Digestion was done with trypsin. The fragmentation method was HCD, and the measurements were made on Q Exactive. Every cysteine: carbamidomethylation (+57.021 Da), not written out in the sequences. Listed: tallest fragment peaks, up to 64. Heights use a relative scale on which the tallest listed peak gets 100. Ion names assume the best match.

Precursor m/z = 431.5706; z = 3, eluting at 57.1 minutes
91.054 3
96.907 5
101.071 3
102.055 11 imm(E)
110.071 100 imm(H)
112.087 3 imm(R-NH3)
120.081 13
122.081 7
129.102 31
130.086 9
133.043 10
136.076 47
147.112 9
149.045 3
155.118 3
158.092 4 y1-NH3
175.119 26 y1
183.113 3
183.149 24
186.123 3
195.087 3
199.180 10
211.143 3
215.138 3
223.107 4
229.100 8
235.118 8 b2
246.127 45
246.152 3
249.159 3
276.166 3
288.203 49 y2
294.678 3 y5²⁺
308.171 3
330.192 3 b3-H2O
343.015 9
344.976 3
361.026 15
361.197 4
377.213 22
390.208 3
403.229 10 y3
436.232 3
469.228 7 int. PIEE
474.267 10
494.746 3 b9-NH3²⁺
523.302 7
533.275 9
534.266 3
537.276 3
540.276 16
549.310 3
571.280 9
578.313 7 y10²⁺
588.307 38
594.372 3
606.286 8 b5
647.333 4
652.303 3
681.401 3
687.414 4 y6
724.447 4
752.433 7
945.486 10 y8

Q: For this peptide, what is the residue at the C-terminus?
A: Residue: arginine (R).

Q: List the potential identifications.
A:
#1 HPIEEVGKDLR, probability 0.99